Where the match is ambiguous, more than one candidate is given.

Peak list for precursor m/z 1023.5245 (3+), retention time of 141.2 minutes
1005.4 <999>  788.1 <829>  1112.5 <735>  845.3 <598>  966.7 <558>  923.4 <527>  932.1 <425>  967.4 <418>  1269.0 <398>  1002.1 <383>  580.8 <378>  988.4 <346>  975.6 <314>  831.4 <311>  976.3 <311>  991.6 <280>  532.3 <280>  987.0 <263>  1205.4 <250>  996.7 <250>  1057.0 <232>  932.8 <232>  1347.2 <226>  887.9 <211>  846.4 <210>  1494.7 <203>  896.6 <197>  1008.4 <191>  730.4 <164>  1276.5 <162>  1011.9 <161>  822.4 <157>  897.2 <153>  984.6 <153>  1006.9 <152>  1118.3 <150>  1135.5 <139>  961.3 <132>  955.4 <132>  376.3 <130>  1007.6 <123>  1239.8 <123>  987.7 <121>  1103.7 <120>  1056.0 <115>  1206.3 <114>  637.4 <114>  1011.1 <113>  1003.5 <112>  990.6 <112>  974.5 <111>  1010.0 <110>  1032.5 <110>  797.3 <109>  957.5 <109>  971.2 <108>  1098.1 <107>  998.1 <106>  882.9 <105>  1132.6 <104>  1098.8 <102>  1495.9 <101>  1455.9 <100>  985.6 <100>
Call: [TMT6plex]-NTK[TMT6plex]NEDLWDSMASIC[Carbamidomethyl]PTDGVK[TMT6plex] (confident)
Theoretical neutral mass: 3067.5563 Da; Precursor error: -1.5 ppm; Cleavages seen: 11 of 20; Protein match: Endoplasmic reticulum aminopeptidase 1 (ERAP1, Q9NZ08); Protein's organism: Homo sapiens; Observed mass: 3067.552 Da; Order not shown by the fragments: N1-D6, W8-D9, P16-D18, G19-V20
Explained peaks: y1 at 376.3 | y3 at 532.3 | b6^2+ at 580.8 | b7^2+ at 637.4 | b8^2+ or y5-H2O at 730.4 | b9^2+ at 788.1 | b10-H2O^2+ at 822.4 | b10^2+ at 831.4 | y6 at 845.3 | y6 13C at 846.4 | b11-H2O^2+ at 887.9 | b11^2+ at 897.2 | b12-H2O^2+ at 923.4 | b12^2+ at 932.1 | y15^2+ at 955.4 | b13^2+ at 975.6 | y16-H2O^2+ at 1003.5 | y7 at 1005.4 | b14^2+ at 1032.5 | b15^2+ at 1112.5 | y8 at 1118.3 | y9 at 1205.4 | y9 13C at 1206.3 | b18^2+ at 1269.0 | y10 at 1276.5 | b20^2+ at 1347.2 | y12 at 1494.7 | y12 13C at 1495.9

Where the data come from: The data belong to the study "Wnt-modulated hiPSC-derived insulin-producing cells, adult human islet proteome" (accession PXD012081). Taxon: Homo sapiens. Conditions of this sample: run type: fraction series; material: hiPSC-derived pancreatic endocrine cells and adult pancreatic islets (mixed in TMT pool); extract: basic pH reversed-phase peptide fraction. Protein digestion was performed with trypsin. Instrument: Orbitrap Fusion, CID. Fragment tolerance: 0.5 m/z.